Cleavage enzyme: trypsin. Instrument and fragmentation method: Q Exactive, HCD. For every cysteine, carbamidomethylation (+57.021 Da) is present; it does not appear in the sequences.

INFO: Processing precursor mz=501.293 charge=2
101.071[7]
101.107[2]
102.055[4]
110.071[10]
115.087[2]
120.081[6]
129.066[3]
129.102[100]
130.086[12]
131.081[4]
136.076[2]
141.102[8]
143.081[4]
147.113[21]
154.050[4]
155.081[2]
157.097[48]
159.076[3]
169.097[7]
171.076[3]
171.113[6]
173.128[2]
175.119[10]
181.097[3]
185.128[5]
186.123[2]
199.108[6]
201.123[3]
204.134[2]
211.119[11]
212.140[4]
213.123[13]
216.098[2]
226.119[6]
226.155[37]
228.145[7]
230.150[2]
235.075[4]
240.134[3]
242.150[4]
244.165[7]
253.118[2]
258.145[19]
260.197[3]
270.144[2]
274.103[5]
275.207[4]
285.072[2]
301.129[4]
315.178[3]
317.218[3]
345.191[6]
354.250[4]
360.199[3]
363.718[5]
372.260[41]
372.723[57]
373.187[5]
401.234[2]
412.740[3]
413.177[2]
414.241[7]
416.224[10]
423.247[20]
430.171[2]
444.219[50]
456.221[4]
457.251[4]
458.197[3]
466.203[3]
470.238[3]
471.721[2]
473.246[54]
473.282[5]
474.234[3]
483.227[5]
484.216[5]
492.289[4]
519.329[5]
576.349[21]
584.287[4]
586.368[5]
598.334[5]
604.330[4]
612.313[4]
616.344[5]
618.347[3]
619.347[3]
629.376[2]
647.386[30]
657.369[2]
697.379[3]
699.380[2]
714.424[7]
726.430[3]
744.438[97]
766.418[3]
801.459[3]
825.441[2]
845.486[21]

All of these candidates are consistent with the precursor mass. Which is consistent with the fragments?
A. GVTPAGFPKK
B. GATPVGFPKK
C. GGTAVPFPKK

Final answer: A, GVTPAGFPKK. b and y ions matched to peaks: 12 for A, 6 for B and 5 for C.

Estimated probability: 99%
Fragment ions: [(101.071, "AG-CO internal"), (101.107, "imm(K)"), (120.081, "imm(F)"), (129.066, "AG internal"), (129.102, "a2"), (130.086, "y1-NH3"), (141.102, "PA-CO internal"), (147.113, "y1"), (157.097, "b2"), (169.097, "PA internal"), (171.113, "TP-CO internal"), (173.128, "VT-CO internal"), (181.097, "TP-H2O internal"), (199.108, "TP internal"), (201.123, "VT internal"), (226.119, "PAG internal"), (226.155, "PK internal"), (230.150, "a3"), (240.134, "b3-H2O"), (258.145, "b3"), (270.144, "TPA internal"), (275.207, "y2"), (354.250, "y3-H2O"), (372.260, "y3"), (372.723, "y7++"), (373.187, "PAGF internal"), (414.241, "y8-H2O++"), (423.247, "y8++"), (470.238, "PAGFP internal"), (492.289, "precursor-H2O++"), (519.329, "y4"), (576.349, "y5"), (598.334, "PAGFPK internal"), (612.313, "b7-H2O"), (647.386, "y6"), (744.438, "y7"), (845.486, "y8")]